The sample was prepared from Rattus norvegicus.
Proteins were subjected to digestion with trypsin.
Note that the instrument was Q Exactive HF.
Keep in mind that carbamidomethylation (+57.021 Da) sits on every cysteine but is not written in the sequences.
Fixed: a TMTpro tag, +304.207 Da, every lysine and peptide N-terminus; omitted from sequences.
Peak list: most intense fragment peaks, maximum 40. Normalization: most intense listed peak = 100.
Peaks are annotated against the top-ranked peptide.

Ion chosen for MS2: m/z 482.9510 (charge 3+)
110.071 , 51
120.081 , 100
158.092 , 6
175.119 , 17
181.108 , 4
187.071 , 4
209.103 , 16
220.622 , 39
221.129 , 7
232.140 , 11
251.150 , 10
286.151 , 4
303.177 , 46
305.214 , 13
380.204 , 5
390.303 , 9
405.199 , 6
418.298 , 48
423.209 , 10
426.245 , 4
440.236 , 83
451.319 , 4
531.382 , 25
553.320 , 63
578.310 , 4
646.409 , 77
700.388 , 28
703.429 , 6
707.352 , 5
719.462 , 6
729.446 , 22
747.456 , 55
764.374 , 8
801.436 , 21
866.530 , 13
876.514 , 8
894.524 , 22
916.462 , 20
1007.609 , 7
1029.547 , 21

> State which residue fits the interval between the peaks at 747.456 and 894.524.
A difference of 147.068 is observed; it matches phenylalanine (F), residue mass 147.068.

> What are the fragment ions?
{"y1": 175.119, "y2": 232.140, "y3": 303.177, "y4": 440.236, "y4++": 220.622, "y5": 553.320, "y6": 700.388, "y7": 801.436, "y8": 916.462, "y9": 1029.547, "b1": 418.298, "b2": 531.382, "b3": 646.409, "b4": 747.456, "b5": 894.524, "b6": 1007.609, "y1-NH3": 158.092, "y3-NH3": 286.151, "y4-NH3": 423.209, "b4-H2O": 729.446, "b5-H2O": 876.514, "a1": 390.303, "a4": 719.462, "a5": 866.530, "int(HA-CO)": 181.108, "int(HA)": 209.103, "int(LH)": 251.150, "imm(H)": 110.071, "imm(F)": 120.081, "intact tag": 305.214}

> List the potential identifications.
LLDTFLHAGR
Estimated probability: 0.99

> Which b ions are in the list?
b1, b2, b3, b4, b5 and b6.

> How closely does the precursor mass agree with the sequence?
Using the theoretical m/z of 482.9511, one obtains an error of -0.3 ppm.